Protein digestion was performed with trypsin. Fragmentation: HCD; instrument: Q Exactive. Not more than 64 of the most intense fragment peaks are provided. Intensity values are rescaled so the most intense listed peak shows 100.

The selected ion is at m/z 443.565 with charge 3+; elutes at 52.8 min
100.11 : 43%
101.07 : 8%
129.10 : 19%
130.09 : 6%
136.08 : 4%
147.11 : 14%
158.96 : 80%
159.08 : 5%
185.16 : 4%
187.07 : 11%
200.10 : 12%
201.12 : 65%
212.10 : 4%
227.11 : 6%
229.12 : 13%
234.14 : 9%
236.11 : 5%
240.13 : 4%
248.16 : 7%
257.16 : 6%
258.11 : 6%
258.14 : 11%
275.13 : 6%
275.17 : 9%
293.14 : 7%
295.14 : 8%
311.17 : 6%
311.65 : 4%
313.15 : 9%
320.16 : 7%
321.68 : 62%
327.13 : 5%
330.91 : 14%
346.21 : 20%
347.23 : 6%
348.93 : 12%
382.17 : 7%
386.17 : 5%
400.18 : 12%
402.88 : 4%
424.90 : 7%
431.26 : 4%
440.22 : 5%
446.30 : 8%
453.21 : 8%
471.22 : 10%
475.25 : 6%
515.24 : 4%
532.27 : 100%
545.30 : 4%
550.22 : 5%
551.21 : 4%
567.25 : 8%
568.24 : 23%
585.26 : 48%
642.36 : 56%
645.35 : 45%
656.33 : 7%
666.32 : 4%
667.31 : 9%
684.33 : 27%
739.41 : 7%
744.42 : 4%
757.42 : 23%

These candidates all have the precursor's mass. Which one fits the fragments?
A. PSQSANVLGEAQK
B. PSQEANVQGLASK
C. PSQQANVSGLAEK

A, peptide PSQSANVLGEAQK.

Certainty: very strong
Matched peaks:
147.11,y1
275.17,y2
346.21,y3
475.25,y4
532.27,y5
645.35,y6
744.42,y7
313.15,b3
400.18,b4
471.22,b5
585.26,b6
684.33,b7
129.10,y1-H2O
130.09,y1-NH3
257.16,y2-H2O
258.14,y2-NH3
515.24,y5-NH3
295.14,b3-H2O
382.17,b4-H2O
453.21,b5-H2O
567.25,b6-H2O
568.24,b6-NH3
666.32,b7-H2O
667.31,b7-NH3
656.33,a7
159.08,SA internal
187.07,GE internal
200.10,AQ internal
258.11,GEA internal
386.17,GEAQ internal
101.07,Imm-Q